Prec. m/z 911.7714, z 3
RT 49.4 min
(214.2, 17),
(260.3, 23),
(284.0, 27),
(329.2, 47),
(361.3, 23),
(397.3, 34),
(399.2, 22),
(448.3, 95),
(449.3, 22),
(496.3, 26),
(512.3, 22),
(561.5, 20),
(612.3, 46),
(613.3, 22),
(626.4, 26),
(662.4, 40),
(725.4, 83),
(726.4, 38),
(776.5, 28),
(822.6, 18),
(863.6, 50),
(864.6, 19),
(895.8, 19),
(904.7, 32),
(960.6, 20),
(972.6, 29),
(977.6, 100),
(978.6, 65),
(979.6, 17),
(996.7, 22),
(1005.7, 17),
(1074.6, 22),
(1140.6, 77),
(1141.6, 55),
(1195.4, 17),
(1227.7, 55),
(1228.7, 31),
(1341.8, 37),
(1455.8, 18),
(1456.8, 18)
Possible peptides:
1) VNDPDAITTFGFNNSYNSNTISTLK (0.99)
Formula: C119H181N31O43
Theoretical neutral mass: 2732.2930 Da
Mass error: -0.2 ppm
Intensity explained: 77%
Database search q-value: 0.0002
Measured neutral mass: 2732.292 Da
Peak annotations: y2 at 260.3 | y3 at 361.3 | y4 at 448.3 | y5 at 561.5 | y6 at 662.4 | y7 at 776.5 | y8 at 863.6 | y9 at 977.6 | y10 at 1140.6 | y11 at 1227.7 | y12 at 1341.8 | y13 at 1455.8 | b2 at 214.2 | b3 at 329.2 | b6 at 612.3 | b7 at 725.4 | b10 at 1074.6 | y9-NH3 at 960.6 | y4 13C at 449.3 | b6 13C at 613.3 | b7 13C at 726.4 | y8 13C at 864.6 | y9 13C at 978.6 | y10 13C at 1141.6 | y11 13C at 1228.7 | y13 13C at 1456.8

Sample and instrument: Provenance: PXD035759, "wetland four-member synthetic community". Sample conditions: organism: Ruminiclostridium cellulolyticum + Desulfovibrio vulgaris + Methanospirillum hungatei + Methanosaeta concilii; strain: H10 + Hildenborough + JF-1 + GP6; material: cells (quad-culture cell pellet); medium: modified VM medium with 10 g/L cellulose. Proteolysis: trypsin. The instrument in this experiment was LTQ Orbitrap Elite; ions were fragmented by HCD. Fragment m/z values are accurate only to about 0.5.